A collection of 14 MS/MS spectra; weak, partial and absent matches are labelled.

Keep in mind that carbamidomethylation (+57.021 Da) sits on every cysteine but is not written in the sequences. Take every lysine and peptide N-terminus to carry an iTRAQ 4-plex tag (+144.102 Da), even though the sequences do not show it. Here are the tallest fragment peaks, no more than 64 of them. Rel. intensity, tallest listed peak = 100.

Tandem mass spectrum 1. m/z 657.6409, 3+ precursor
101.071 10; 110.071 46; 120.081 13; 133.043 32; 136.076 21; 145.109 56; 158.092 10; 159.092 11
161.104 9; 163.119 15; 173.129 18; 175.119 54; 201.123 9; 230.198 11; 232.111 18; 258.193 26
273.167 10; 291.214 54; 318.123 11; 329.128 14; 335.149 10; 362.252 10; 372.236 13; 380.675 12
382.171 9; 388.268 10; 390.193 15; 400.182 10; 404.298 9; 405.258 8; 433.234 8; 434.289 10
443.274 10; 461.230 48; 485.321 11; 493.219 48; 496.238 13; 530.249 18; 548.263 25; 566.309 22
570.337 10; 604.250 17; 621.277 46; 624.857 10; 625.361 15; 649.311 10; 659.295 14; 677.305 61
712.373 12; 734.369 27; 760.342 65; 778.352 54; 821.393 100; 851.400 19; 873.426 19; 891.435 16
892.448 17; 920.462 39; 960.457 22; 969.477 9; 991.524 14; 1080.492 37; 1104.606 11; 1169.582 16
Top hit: GMGASETLCVSLQGTCR (0.99)
Mods: only the fixed ones
Order not shown by the fragments: G1-G3, S11-L12, G14-T15
Labelled peaks:
821.393 y_7
760.342 b_7-H2O
677.305 b_6
145.109 cleaved tag
175.119 y_1
778.352 b_7
493.219 y_4
461.230 b_4
621.277 y_5
920.462 y_8
1080.492 y_9
133.043 imm C(cam)
548.263 b_5
873.426 b_8-H2O
173.129 int(SL-CO)
530.249 b_5-H2O
604.250 y_5-NH3
891.435 b_8
390.193 b_3
659.295 b_6-H2O
318.123 y_2-NH3
158.092 y_1-NH3
649.311 a_6
101.071 imm Q
335.149 y_2
201.123 int(SL)
433.234 a_4

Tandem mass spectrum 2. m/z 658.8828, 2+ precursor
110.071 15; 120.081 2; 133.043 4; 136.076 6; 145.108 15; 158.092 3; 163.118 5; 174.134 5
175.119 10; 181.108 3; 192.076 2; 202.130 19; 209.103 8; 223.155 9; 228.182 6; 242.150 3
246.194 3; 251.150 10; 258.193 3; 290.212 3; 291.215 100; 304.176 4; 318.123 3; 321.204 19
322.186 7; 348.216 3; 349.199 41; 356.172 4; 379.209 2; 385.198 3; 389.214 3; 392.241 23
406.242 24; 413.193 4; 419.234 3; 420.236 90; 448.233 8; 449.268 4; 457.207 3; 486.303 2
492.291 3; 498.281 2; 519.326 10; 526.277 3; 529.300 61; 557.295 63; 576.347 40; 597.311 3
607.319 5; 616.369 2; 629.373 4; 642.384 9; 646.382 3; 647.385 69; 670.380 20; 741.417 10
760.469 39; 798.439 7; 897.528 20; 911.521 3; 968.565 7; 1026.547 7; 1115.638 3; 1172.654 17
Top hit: GFAHLAGLDK (0.99)
Mods: only the fixed ones
Order not shown by the fragments: none
Labelled peaks:
291.215 y_1
420.236 b_3
647.385 y_5
557.295 b_4
529.300 a_4
349.199 b_2
576.347 y_4
760.469 y_6
406.242 y_2
392.241 a_3
897.528 y_7
670.380 b_5
202.130 b_1
321.204 a_2
145.108 cleaved tag
110.071 imm H
251.150 int(HL)
741.417 b_6
519.326 y_3
223.155 int(HL-CO)
642.384 a_5
209.103 int(AH)
1026.547 b_9
968.565 y_8
322.186 int(AHL)
798.439 b_7
174.134 a_1
356.172 int(FAH)
449.268 y_7²⁺
629.373 y_5-H2O
181.108 int(AH-CO)
911.521 b_8
242.150 int(LAG)
389.214 y_2-NH3
1115.638 y_9
120.081 imm F
379.209 int(HLAG)

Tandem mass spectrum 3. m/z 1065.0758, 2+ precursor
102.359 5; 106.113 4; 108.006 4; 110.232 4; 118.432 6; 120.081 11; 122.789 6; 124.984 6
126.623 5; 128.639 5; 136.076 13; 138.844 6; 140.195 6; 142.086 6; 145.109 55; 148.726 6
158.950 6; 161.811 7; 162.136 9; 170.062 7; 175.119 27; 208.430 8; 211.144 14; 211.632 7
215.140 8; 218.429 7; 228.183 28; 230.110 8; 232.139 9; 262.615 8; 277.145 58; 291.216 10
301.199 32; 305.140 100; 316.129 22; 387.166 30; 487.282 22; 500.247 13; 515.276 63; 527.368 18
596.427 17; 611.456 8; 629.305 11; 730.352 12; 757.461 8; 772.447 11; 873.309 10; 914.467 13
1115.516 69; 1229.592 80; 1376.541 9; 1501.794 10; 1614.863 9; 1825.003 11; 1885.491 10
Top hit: CPLLKPW(diox)ALTFSYGR (0.90)
Mods: dioxidation on W7
Order not shown by the fragments: P2-L3, P6-W7, A8-L9, F11-Y13
Labelled peaks:
305.140 b_1
1229.592 y_10
1115.516 y_9-NH3
515.276 b_3
277.145 a_1
145.109 cleaved tag
387.166 int(PW(diox)A)
175.119 y_1
487.282 a_3
316.129 int(PW(diox))
596.427 int(PLLK)
211.144 int(PL)
914.467 y_8
500.247 int(PW(diox)AL)
136.076 imm Y
730.352 y_6
1825.003 y_14
629.305 y_5
120.081 imm F
1501.794 y_11
1614.863 y_12
232.139 y_2
215.140 int(LT)

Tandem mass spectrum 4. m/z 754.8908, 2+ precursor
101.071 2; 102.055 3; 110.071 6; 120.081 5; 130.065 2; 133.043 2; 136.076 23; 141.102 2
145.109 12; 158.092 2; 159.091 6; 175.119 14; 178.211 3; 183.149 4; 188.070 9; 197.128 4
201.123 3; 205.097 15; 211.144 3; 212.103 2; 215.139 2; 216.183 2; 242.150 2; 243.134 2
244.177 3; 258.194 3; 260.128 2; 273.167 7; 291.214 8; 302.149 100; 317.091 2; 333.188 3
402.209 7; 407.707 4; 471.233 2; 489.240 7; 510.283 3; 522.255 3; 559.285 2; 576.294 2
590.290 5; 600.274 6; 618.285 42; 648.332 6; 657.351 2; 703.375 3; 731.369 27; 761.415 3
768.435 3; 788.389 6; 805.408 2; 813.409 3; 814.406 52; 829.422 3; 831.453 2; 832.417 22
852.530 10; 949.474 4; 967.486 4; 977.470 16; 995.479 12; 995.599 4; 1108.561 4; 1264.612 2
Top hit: QESEITYLVPW (0.99)
Mods: only the fixed ones
Order not shown by the fragments: none
Labelled peaks:
302.149 y_2
814.406 b_6-H2O
618.285 b_4
731.369 b_5
136.076 imm Y
832.417 b_6
977.470 b_7-H2O
205.097 y_1
145.109 cleaved tag
995.479 b_7
273.167 b_1
489.240 b_3
402.209 b_2
600.274 b_4-H2O
159.091 imm W
590.290 a_4
1108.561 b_8
197.128 int(VP)
967.486 a_7
703.375 a_5
102.055 imm E
471.233 b_3-H2O
101.071 imm Q
215.139 int(IT)
243.134 int(EI)

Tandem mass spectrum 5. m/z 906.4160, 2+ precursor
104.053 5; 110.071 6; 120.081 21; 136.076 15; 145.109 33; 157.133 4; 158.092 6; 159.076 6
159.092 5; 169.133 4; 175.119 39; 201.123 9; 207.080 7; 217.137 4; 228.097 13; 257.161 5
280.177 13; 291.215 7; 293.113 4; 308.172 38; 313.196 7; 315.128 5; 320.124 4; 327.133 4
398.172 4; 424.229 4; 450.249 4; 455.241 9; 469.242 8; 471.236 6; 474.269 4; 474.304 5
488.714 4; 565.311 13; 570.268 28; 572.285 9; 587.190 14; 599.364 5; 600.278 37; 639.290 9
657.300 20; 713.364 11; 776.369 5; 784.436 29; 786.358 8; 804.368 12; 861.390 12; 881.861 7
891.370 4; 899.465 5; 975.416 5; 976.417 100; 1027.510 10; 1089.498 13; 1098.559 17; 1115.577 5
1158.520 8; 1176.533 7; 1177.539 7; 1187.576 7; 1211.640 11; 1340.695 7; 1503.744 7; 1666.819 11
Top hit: YFDSFGDLSSASAIMG (0.99)
Mods: only the fixed ones
Order not shown by the fragments: S10-I14, M15-G16
Labelled peaks:
976.417 b_7
308.172 b_1
145.109 cleaved tag
570.268 b_3
120.081 imm F
657.300 b_4
136.076 imm Y
280.177 a_1
1089.498 b_8
804.368 b_5
861.390 b_6
455.241 b_2
639.290 b_4-H2O
201.123 int(LS)
786.358 b_5-H2O
1158.520 b_9-H2O
1177.539 b_9 M+1
207.080 y_2
1176.533 b_9
159.076 int(SA)
104.053 imm M
776.369 a_5
320.124 int(FGD)

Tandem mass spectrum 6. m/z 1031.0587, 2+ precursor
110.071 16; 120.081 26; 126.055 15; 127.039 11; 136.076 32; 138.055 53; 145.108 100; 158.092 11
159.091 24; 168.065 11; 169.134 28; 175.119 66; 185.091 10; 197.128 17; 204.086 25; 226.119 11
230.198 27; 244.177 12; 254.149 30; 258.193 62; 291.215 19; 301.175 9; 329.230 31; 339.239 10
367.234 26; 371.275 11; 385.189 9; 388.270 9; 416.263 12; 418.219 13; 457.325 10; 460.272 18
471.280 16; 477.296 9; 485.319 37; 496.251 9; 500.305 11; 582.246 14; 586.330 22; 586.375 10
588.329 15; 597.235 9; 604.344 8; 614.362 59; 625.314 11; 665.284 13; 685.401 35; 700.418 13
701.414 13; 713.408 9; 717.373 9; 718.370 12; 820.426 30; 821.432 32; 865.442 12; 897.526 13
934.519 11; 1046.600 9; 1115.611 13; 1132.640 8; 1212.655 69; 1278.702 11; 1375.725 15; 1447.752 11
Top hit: ILNEAYPSMPVGIIGWR picked at isotope +1 (0.99)
Mods: only the fixed ones
Order not shown by the fragments: S8-M9, P10-V11, G12-I14, G15-W16
Labelled peaks:
145.108 cleaved tag
1212.655 y_11
175.119 y_1
258.193 b_1
614.362 b_4
485.319 b_3
685.401 b_5
136.076 imm Y
254.149 int(PVG)
230.198 a_1
367.234 int(PVGI)
159.091 imm W
1375.725 y_12
897.526 y_8
1115.611 y_10
701.414 y_6
418.219 y_3
158.092 y_1-NH3
371.275 b_2
457.325 a_3
385.189 int(MPVG)

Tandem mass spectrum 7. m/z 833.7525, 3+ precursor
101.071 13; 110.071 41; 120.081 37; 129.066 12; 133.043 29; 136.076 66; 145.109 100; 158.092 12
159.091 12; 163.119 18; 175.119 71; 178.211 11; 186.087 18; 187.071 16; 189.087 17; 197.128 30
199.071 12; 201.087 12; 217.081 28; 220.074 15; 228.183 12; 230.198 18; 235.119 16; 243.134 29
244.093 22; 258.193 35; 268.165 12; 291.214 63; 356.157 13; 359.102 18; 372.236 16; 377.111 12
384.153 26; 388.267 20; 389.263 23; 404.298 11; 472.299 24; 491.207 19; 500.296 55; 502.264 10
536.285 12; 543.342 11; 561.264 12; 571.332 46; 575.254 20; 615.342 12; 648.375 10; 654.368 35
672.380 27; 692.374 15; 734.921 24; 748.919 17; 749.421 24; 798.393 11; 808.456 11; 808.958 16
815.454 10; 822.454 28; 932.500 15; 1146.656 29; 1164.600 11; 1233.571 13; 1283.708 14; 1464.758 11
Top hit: LNQATVTSNRPGLFYGQCSEI (0.99)
Mods: only the fixed ones
Order not shown by the fragments: V6-R10, P11-G12, Y15-G16, Q17-I21
Labelled peaks:
145.109 cleaved tag
136.076 imm Y
500.296 b_3
571.332 b_4
120.081 imm F
654.368 b_5-H2O
258.193 b_1
133.043 imm C(cam)
243.134 y_2-H2O
822.454 b_14²⁺
672.380 b_5
749.421 b_13²⁺ M+1
472.299 a_3
230.198 a_1
359.102 int(CSE-H2O)
748.919 b_13²⁺
372.236 b_2
932.500 b_16²⁺
692.374 b_12²⁺
101.071 imm Q
377.111 int(CSE)
615.342 b_10²⁺
268.165 int(PGL)

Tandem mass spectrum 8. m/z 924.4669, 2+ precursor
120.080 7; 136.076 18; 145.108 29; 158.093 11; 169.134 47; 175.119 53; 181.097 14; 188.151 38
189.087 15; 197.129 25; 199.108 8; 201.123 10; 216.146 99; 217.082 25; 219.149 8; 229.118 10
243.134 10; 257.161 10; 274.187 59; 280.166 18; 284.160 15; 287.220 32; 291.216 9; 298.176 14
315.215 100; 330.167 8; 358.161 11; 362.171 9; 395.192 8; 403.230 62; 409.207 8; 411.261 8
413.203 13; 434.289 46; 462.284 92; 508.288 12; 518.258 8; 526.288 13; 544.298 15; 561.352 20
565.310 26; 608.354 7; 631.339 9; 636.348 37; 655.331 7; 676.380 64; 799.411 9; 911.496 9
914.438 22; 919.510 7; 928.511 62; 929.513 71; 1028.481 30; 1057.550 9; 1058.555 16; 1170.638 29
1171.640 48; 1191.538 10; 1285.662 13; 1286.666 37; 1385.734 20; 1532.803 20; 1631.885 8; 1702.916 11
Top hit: VTYGAYDNYIPVSEL (0.90)
Mods: only the fixed ones
Order not shown by the fragments: V1-Y3, P11-L15
Labelled peaks:
636.348 b_5
1028.481 b_8
145.108 cleaved tag
565.310 b_4
914.438 b_7
136.076 imm Y
544.298 y_5
526.288 y_5-H2O
508.288 b_3
243.134 y_2-H2O
1191.538 b_9
799.411 b_6
330.167 y_3-H2O
608.354 a_5

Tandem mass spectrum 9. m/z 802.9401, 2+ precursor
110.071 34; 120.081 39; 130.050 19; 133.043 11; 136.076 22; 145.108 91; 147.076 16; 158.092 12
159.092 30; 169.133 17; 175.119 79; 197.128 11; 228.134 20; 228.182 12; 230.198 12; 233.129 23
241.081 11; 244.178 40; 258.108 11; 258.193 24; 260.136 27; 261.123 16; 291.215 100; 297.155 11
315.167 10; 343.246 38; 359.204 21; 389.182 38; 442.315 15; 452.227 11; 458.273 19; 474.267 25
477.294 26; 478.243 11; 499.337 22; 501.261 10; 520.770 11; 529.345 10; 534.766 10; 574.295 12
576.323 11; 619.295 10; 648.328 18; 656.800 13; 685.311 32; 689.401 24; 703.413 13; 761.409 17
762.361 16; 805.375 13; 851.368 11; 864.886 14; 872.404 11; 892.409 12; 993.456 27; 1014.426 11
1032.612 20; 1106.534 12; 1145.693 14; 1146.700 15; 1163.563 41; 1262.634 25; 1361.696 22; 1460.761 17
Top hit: VVVGITSWGVGCAR (0.99)
Mods: only the fixed ones
Order not shown by the fragments: G9-A13
Labelled peaks:
145.108 cleaved tag
175.119 y_1
1163.563 y_11
244.178 b_1
343.246 b_2
159.092 imm W
993.456 y_9
1262.634 y_12
499.337 b_4
1361.696 y_13
442.315 b_3
805.375 y_7
892.409 y_8
158.092 y_1-NH3
1106.534 y_10
133.043 imm C(cam)
619.295 y_6

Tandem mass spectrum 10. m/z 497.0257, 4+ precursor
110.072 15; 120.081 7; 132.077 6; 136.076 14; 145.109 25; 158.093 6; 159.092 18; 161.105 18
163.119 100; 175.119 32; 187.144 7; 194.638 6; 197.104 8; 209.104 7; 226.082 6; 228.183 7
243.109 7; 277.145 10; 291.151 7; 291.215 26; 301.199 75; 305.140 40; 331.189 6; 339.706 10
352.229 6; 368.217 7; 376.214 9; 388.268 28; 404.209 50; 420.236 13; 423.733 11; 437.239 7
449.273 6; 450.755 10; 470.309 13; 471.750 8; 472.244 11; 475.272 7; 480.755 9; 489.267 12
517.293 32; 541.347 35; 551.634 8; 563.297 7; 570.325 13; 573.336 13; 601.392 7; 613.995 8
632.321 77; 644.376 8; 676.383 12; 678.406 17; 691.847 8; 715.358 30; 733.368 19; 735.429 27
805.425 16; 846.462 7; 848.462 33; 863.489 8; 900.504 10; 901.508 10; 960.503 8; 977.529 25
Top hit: WSFMNKPSDGRPK picked at isotope +3 (0.50); another sequence or form (0.50)
Labelled peaks:
301.199 y_4²⁺
388.268 y_2
291.215 y_1
145.109 cleaved tag
159.092 imm W
901.508 y_7 M+1
900.504 y_7
450.755 y_7²⁺
601.392 y_4
120.081 imm F
331.189 b_1
194.638 y_2²⁺

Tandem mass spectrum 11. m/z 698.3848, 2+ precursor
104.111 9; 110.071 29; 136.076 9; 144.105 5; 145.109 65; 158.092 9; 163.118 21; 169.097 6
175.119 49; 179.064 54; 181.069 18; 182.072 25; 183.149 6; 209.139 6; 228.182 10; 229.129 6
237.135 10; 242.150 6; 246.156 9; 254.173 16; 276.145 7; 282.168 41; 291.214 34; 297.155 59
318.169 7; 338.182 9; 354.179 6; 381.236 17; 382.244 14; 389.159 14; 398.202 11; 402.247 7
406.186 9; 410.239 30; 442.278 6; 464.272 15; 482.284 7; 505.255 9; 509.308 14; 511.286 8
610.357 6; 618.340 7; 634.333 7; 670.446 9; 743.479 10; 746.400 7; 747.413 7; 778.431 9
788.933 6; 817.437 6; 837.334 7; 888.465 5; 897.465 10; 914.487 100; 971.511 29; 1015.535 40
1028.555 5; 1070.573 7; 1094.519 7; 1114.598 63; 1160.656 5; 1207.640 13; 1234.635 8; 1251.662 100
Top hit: HVTPAQIVCAR (0.99)
Mods: only the fixed ones
Order not shown by the fragments: none
Labelled peaks:
914.487 y_8
145.109 cleaved tag
1114.598 y_10
297.155 int(PAQ)
175.119 y_1
282.168 b_1
1015.535 y_9
410.239 int(PAQI)
110.071 imm H
381.236 b_2
254.173 a_1
464.272 b_3-H2O
389.159 y_3-NH3
509.308 int(PAQIV)
398.202 int(TPAQ)
897.465 y_8-NH3
246.156 y_2
158.092 y_1-NH3
406.186 y_3
778.431 b_6
505.255 y_4
482.284 b_3
746.400 y_6
618.340 y_5
817.437 y_7
229.129 y_2-NH3
169.097 int(PA)
242.150 int(QI)

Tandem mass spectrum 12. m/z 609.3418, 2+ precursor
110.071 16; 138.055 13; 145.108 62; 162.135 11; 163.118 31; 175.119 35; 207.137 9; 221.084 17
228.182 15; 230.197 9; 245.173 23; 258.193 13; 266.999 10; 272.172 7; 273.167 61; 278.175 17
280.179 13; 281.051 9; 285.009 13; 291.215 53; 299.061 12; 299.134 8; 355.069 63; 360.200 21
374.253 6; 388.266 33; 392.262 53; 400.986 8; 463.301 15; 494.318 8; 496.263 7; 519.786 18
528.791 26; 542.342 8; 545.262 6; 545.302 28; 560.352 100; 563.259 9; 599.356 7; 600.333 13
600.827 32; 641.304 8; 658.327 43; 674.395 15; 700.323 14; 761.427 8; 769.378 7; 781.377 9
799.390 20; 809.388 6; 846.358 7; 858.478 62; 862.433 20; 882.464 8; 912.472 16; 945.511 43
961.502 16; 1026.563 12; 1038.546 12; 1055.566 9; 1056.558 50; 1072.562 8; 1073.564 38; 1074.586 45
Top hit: QSPSNPATK (0.99)
Mods: only the fixed ones
Order not shown by the fragments: none
Labelled peaks:
560.352 y_4
145.108 cleaved tag
858.478 y_7
273.167 b_1
291.215 y_1
392.262 y_2
945.511 y_8
658.327 b_5
600.827 precursor-NH3²⁺
245.173 a_1
360.200 b_2
674.395 y_5
463.301 y_3
600.333 precursor-H2O²⁺
761.427 y_6
542.342 y_4-H2O
641.304 b_5-NH3
299.134 int(PSN)
809.388 b_7-NH3
374.253 y_2-H2O

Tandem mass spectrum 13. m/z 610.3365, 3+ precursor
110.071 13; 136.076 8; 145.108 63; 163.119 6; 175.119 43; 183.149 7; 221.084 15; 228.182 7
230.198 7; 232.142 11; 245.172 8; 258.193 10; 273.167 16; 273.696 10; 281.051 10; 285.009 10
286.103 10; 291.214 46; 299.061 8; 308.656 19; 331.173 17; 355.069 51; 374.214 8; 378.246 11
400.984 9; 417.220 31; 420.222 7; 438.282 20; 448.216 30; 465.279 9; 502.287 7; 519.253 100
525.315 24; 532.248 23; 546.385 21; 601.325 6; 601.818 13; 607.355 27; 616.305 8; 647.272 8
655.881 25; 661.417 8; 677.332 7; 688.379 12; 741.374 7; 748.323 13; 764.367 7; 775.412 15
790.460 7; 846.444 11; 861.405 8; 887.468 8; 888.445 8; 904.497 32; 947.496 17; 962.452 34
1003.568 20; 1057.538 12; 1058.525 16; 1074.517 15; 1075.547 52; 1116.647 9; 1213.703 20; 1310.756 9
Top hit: SSEAPPLVNEDVKR (0.99)
Mods: only the fixed ones
Order not shown by the fragments: S2-E3, V12-K13
Labelled peaks:
519.253 b_4
145.108 cleaved tag
175.119 y_1
904.497 y_6
448.216 b_3
607.355 y_9²⁺
655.881 y_10²⁺
546.385 y_3
1213.703 y_9
1003.568 y_7
232.142 b_1
273.696 y_3²⁺
1116.647 y_8
1310.756 y_10
887.468 y_6-NH3
661.417 y_4
616.305 b_5
790.460 y_5
420.222 a_3
502.287 y_7²⁺

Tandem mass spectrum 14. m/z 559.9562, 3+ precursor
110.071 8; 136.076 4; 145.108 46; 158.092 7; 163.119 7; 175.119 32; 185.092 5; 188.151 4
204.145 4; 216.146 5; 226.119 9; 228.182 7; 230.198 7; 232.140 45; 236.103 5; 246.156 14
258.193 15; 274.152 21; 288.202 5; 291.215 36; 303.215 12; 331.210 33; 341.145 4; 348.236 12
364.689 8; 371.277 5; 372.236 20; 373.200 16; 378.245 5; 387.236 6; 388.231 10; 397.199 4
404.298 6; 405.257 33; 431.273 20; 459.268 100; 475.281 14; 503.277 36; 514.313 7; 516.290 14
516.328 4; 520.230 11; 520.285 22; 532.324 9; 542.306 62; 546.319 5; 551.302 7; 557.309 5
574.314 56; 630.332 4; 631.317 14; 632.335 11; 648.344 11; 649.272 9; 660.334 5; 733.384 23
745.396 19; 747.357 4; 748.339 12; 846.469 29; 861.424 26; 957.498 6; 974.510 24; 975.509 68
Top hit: LNMAPSSSPQDNK picked at isotope +1 (0.99)
Mods: only the fixed ones
Order not shown by the fragments: P5-S8
Labelled peaks:
574.314 b_4
145.108 cleaved tag
503.277 b_3
291.215 y_1
405.257 y_2
520.285 y_3
372.236 b_2
745.396 y_5
373.200 y_5²⁺
258.193 b_1
631.317 y_4-NH3
475.281 a_3
648.344 y_4
388.231 y_2-NH3
364.689 y_5-NH3²⁺
230.198 a_1
546.319 a_4
630.332 y_4-H2O
341.145 int(PQD)

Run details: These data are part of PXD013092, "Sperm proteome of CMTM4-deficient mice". Organism(s): Mus musculus. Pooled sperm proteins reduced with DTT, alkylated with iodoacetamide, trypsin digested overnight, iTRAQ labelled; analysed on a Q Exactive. Digested with trypsin. MS instrument: Q Exactive.